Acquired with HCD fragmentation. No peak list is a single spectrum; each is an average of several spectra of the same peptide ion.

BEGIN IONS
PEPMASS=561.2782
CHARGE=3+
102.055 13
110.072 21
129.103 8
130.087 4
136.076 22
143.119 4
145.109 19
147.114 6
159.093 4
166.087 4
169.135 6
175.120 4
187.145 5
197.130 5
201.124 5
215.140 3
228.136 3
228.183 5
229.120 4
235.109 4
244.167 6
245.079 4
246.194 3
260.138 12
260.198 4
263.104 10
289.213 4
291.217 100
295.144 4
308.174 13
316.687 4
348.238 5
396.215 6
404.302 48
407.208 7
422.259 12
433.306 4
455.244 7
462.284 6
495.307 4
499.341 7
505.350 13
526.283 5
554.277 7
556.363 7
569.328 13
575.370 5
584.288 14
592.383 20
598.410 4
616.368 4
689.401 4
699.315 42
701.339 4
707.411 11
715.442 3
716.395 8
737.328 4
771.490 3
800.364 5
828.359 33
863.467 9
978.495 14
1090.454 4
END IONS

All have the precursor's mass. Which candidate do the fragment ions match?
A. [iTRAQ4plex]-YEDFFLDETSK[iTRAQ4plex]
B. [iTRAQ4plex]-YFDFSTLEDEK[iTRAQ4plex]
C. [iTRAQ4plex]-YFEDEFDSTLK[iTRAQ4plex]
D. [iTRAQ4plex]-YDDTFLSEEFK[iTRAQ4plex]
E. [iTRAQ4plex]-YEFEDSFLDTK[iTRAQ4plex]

Option C, [iTRAQ4plex]-YFEDEFDSTLK[iTRAQ4plex].

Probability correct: 99%
Fragment ions: {"y1": 291.22, "y2": 404.30, "b4": 699.32, "b5": 828.36, "imm Y": 136.08, "y4": 592.38, "tag ion": 145.11, "b3": 584.29, "y3": 505.35, "b1": 308.17, "imm E": 102.06, "y5": 707.41, "internal FD": 263.10, "b2": 455.24, "a5": 800.36, "internal TL-18": 197.13, "internal TL-28": 187.15, "y5-18": 689.40, "internal ED": 245.08, "internal FD-28": 235.11, "b7": 1090.45, "internal TL": 215.14}